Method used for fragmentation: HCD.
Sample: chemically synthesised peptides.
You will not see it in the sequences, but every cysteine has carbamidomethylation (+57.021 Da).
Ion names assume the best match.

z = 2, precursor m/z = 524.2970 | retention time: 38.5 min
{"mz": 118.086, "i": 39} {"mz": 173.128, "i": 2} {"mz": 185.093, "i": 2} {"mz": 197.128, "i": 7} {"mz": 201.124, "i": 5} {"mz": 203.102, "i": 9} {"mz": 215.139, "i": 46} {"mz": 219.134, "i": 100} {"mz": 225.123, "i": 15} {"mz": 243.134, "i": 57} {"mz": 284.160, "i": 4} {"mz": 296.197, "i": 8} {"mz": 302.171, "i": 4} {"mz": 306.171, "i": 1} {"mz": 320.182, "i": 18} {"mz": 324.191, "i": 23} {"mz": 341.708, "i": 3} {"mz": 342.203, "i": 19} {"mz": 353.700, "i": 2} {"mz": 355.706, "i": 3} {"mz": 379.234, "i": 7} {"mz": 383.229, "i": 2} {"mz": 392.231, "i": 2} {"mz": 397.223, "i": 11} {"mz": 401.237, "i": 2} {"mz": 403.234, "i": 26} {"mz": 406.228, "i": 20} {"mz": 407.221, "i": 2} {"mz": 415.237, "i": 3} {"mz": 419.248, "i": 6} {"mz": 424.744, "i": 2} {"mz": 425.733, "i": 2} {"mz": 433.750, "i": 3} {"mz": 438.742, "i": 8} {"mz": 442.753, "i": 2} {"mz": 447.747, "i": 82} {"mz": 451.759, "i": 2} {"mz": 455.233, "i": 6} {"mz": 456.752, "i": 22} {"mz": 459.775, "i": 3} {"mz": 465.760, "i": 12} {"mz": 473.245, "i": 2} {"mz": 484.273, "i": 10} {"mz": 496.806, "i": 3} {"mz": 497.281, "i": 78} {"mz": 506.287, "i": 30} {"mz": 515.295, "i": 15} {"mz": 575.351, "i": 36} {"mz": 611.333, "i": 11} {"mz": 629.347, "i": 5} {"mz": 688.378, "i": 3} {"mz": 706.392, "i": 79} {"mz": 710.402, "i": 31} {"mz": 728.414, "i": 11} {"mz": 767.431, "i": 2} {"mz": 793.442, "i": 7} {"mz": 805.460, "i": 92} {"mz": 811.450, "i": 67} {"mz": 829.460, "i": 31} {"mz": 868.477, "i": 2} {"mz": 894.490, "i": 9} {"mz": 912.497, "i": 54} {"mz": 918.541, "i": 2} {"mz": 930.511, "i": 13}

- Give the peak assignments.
  y1 +V = 118.086 | y2 +T = 219.134 | y3 +T = 320.182 | y4 +V = 419.248 | y5 +R = 575.351 | y6 +M = 706.392 | y6^2 = 353.700 | y7 +V = 805.460 | y7^2 = 403.234 | y8 +L = 918.541 | y8^2 = 459.775 | b2 +EL = 243.134 | b3 +V = 342.203 | b4 +M = 473.245 | b5 +R = 629.347 | b6 +V = 728.414 | b7 +T = 829.460 | b7^2 = 415.237 | b8 +T = 930.511 | b8^2 = 465.760 | y2-H2O = 201.124 | y3-H2O = 302.171 | y4-H2O = 401.237 | y6-H2O = 688.378 | b2-H2O = 225.123 | b3-H2O = 324.191 | b4-H2O = 455.233 | b5-H2O = 611.333 | b5-H2O^2 = 306.171 | b6-H2O = 710.402 | b6-H2O^2 = 355.706 | b7-H2O = 811.450 | b7-H2O^2 = 406.228 | b8-H2O = 912.497 | b8-H2O^2 = 456.752 | a2 = 215.139 | precursor-H2O^2 = 515.295 | TT-H2O internal = 185.093 | TT internal = 203.102

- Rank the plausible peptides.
  ELVMRVTTV
Assignment confidence: confident, 99%

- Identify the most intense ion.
  Peak at m/z 219.134, assigned y2: the last 2 residues (TV), charge 1+.

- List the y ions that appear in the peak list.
  y1, y2, y3, y4, y5, y6, y7 and y8.

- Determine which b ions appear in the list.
  b2, b3, b4, b5, b6, b7 and b8.

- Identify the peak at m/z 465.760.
  m/z 465.760 is labelled b8^2, which refers to the first 8 residues (ELVMRVTT), charge 2+.